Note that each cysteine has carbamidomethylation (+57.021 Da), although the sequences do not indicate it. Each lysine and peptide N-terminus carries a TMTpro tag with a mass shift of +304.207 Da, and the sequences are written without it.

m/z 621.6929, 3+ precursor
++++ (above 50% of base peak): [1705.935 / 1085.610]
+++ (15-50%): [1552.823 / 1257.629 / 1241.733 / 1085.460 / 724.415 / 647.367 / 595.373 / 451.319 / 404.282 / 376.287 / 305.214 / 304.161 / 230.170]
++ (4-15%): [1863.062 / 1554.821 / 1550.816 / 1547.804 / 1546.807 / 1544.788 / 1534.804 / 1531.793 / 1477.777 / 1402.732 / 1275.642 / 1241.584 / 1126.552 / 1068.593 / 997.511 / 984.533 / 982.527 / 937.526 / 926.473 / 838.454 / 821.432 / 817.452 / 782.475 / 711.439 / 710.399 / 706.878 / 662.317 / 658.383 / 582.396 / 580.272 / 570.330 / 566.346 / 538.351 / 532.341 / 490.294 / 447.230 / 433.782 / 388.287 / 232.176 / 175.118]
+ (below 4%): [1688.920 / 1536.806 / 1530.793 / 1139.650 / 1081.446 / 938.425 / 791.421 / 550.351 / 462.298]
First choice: KEASDGTDK (strong)
Matched intensity: 16%
Cleavages seen: 6 of 8
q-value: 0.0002
Source protein: Liprin-beta-1 (Ppfibp1, Q8C8U0)
Protein's organism: Mus musculus
Residues the ladder does not order: S4-D5, G6-T7
Fragment matches:
- 451.319: y1
- 305.214: whole tag
- 724.415: y4
- 1863.062: precursor
- 821.432: y5-H2O
- 570.330: b5++
- 926.473: y6
- 997.511: y7
- 1126.552: y8
- 706.878: b8++
- 566.346: y2
- 433.782: b2++
- 1139.650: b5

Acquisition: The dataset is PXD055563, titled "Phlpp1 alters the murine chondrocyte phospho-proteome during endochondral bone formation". Organism: Mus musculus. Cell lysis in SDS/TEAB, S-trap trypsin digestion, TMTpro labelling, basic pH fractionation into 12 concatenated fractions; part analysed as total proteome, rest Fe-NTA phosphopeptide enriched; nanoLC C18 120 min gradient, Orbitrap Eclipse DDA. Sample details: material: chondrocytes; extract: total protein (unenriched); fraction: 03. Digestion was done with trypsin.